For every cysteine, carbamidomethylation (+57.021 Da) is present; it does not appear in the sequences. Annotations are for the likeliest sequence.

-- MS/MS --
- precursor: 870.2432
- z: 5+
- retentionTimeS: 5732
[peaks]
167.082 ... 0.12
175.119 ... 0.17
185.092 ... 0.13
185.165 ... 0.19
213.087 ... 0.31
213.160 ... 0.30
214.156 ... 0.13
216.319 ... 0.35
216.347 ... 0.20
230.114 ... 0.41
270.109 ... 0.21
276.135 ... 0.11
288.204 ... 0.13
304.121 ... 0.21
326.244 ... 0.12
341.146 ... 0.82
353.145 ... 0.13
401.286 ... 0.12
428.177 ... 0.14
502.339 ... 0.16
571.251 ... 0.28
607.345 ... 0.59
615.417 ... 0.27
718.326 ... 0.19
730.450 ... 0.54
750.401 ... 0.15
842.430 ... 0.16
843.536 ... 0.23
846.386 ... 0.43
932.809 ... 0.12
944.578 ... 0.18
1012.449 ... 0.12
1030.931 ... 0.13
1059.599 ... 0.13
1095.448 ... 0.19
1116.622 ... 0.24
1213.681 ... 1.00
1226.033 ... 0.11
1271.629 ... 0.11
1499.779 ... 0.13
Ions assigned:
175.119	y1
288.204	y2
401.286	y3
502.339	y4
615.417	y5
730.450	y6
843.536	y7
944.578	y8
1059.599	y9
1116.622	y10
1213.681	y11
607.345	y11++
213.160	b2
326.244	b3
1271.629	b22-H2O++
185.165	a2
167.082	int SP-H2O
185.092	int SP
213.087	int PD
270.109	int PGD
341.146	int PDQ
428.177	int SPDQ
Sequence: VLLALFCHEPCRPLHQLATDSTFSPDQPGDTLDLTLIR
Match probability: 90%
Not ruled out: none found
Formula: C192H304N52O59S2
Monoisotopic mass: 4346.1828 Da
Error: -0.7 ppm
Matched intensity: 64%
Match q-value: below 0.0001
Taxon: Bos taurus
Residues the ladder does not order: V1-L2, A4-Q27

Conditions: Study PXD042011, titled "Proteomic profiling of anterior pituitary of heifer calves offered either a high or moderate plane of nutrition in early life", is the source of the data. Sample organism: Bos taurus. The sample: material: anterior pituitary; time: 21 weeks of age. Digestion protease: trypsin. The instrument was Q Exactive HF, and the fragmentation method was HCD.